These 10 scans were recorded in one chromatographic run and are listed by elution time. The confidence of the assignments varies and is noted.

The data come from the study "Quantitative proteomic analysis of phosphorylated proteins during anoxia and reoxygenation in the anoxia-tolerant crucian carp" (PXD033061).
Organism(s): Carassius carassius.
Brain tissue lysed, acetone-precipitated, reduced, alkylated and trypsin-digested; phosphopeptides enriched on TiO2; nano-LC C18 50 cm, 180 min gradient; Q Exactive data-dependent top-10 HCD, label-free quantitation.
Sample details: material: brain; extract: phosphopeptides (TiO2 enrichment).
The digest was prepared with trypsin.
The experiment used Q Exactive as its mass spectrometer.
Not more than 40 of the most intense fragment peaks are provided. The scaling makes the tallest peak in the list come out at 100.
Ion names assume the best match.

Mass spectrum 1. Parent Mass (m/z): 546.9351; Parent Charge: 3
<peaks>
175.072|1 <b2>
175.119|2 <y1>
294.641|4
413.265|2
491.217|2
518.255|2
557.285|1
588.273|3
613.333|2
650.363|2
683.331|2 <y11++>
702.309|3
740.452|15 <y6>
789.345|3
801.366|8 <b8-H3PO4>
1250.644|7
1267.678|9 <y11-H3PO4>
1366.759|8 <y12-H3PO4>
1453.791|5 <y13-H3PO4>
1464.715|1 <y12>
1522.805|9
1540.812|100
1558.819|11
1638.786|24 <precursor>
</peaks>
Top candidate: SSVGMRNS[Phospho]PQALRR 90%

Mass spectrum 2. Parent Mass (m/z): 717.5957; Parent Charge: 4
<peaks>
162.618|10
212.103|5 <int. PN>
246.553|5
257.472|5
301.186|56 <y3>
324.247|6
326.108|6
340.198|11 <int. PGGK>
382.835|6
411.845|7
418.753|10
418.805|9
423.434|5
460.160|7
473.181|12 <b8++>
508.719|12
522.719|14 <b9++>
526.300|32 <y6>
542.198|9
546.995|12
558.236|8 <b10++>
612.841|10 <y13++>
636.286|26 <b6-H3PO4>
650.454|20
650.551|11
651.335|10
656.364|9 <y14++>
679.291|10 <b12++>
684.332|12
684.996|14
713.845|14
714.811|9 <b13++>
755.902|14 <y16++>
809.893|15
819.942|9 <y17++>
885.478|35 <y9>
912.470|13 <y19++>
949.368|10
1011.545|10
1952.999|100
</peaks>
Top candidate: ADHRSS[Phospho]PNVANQAQSPGGKPVYPGAPGK 70%; ADHRS[Phospho]SPNVANQAQSPGGKPVYPGAPGK 20%
Positional isomers that this scan does not fully resolve.

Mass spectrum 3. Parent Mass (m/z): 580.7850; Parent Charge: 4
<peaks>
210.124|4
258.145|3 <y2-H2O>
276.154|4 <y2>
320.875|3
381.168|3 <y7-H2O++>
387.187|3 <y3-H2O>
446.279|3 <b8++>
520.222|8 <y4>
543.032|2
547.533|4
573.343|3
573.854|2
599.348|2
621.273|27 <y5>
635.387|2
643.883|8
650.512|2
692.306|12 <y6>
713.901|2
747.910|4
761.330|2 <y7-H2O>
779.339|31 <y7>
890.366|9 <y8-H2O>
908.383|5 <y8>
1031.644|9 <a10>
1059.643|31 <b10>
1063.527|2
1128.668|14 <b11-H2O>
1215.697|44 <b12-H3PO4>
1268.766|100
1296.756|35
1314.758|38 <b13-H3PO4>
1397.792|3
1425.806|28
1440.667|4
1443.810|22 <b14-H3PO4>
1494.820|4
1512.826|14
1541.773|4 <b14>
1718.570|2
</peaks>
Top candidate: IARPIRPSPASS[Phospho]VESATDEEK 45%; IARPIRPSPAS[Phospho]SVESATDEEK 35%; IARPIRPS[Phospho]PASSVESATDEEK 10%
Positional isomers that this scan does not fully resolve.

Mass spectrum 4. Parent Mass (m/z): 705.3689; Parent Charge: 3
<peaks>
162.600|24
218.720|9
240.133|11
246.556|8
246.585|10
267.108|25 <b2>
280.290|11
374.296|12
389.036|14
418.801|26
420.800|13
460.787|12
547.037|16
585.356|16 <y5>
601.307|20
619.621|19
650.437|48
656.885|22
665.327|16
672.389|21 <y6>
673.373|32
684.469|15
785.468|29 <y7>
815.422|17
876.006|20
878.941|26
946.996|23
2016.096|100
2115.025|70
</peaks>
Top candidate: HEKS[Phospho]PSKLNEVISPEVLK 45%; HEKSPS[Phospho]KLNEVISPEVLK 10%
Positional isomers that this scan does not fully resolve.

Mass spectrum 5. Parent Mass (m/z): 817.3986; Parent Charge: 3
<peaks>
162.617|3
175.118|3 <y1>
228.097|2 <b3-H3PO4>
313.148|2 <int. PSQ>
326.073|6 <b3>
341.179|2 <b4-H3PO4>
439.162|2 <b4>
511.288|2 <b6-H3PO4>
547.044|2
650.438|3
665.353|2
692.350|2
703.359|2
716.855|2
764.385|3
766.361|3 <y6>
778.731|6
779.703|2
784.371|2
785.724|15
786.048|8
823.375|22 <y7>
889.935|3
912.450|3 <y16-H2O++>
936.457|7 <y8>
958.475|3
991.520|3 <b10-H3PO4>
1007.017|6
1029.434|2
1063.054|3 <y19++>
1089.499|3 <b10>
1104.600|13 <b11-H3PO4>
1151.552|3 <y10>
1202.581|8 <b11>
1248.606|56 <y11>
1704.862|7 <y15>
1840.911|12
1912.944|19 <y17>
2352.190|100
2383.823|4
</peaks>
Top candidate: S[Phospho]SALVAHTELLPSQLGSHETHR 65%; SS[Phospho]ALVAHTELLPSQLGSHETHR 35%
Positional isomers that this scan does not fully resolve.

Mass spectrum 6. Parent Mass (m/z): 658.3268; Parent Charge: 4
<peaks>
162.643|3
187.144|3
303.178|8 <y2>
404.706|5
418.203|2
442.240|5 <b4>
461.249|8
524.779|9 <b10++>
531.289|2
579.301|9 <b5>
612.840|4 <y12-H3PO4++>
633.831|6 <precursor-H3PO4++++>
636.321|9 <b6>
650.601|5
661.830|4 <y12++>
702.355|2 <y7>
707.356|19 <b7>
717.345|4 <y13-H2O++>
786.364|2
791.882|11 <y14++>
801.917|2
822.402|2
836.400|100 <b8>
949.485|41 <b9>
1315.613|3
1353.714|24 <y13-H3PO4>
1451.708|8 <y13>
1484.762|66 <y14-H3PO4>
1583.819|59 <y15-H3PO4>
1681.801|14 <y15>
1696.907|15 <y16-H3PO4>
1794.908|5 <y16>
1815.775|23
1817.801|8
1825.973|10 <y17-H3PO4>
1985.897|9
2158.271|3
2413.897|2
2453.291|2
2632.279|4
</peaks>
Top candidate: ARVDHGAEIVMEALRLS[Phospho]GGTSPQR 55%; ARVDHGAEIVMEALRLSGGTS[Phospho]PQR 30%; ARVDHGAEIVMEALRLSGGT[Phospho]SPQR 5%
Positional isomers that this scan does not fully resolve.

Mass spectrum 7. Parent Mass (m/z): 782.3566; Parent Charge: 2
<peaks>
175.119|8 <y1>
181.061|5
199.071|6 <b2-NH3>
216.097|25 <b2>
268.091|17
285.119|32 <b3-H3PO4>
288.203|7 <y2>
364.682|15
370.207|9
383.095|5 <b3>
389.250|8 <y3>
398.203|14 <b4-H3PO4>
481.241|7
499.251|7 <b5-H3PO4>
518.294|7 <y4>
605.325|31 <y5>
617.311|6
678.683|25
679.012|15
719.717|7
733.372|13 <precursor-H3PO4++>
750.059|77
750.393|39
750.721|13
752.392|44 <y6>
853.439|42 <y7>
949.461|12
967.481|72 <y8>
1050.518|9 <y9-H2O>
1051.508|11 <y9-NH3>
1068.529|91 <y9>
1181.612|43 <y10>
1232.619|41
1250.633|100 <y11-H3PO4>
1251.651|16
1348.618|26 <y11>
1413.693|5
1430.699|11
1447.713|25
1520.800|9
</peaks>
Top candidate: SQS[Phospho]LTNTFSETLR 99%

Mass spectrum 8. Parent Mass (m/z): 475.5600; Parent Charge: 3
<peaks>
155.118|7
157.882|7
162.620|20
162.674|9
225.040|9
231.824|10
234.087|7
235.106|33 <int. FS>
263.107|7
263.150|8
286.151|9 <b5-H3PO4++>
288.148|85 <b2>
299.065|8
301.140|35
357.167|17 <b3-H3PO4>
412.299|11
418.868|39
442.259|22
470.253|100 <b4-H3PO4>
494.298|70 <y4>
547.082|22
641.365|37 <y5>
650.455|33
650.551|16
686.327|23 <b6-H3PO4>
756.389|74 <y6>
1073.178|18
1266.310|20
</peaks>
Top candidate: RMS[Phospho]LTDFSFIK 99%

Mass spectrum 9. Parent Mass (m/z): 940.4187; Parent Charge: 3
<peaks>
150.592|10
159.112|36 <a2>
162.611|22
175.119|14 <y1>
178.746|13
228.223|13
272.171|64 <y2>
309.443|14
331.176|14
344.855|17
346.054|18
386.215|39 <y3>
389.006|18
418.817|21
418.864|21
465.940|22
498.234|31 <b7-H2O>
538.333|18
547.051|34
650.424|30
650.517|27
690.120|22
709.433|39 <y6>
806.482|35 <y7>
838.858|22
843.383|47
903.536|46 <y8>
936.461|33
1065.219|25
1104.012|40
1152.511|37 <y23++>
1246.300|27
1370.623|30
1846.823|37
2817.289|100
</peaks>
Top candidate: SVGGSGAPGGSC[Carbamidomethyl]DFLGGGGGDS[Phospho]PPPLLNPR 55%

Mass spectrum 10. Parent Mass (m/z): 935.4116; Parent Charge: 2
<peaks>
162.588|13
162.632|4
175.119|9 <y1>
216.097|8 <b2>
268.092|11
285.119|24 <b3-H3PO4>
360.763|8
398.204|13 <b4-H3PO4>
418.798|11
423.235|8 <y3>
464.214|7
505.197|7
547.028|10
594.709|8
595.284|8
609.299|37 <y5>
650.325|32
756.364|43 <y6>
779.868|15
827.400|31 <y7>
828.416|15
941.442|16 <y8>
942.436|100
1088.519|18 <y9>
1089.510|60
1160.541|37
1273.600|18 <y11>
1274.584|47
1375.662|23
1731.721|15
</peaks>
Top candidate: SQS[Phospho]LTNAFNAFGETFR 80%; SQSLT[Phospho]NAFNAFGETFR 10%; S[Phospho]QSLTNAFNAFGETFR 5%
Positional isomers that this scan does not fully resolve.